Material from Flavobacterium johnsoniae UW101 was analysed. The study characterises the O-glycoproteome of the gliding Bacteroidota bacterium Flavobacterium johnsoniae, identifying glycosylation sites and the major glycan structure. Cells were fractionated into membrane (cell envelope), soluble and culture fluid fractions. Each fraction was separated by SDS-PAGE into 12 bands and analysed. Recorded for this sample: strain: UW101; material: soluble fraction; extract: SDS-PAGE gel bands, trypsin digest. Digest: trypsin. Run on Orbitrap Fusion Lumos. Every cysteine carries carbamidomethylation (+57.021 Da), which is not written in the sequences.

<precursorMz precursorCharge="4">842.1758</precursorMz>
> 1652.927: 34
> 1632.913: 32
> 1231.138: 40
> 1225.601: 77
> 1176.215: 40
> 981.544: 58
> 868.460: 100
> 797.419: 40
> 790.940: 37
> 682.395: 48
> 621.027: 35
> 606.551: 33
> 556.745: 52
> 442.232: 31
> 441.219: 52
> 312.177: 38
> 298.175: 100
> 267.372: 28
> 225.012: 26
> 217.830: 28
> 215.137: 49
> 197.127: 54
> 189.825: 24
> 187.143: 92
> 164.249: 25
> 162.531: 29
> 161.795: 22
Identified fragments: 312.177 y_2+ +HR; 441.219 y_3+ +E; 682.395 y_5+ +IK; 797.419 y_6+ +D; 868.460 y_7+ +A; 981.544 y_8+ +I; 1225.601 y_10+ +DE; 215.137 b_2+ +LT; 197.127 b_2-H2O+; 298.175 b_3-H2O+; 187.143 a_2+
Candidate sequences:
1. LTTIDQPGFEM(ox)GHTAVSILIDEIADIKEHR, probability 0.90
Modified residues: oxidation on M11
Molecular formula: C147H237N39O49S
Theoretical neutral mass: 3364.6973 Da
Mass error: -6.9 ppm
Backbone bonds with an ion: 8 of 29
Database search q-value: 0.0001
Protein: Transcriptional regulator, LacI family (Fjoh_1259, A5FKI5)
Species: Flavobacterium johnsoniae
Neutral mass: 3364.674 Da
Residues the ladder does not order: L1-T2, T3-I20, D21-E22, I26-K27, H29-R30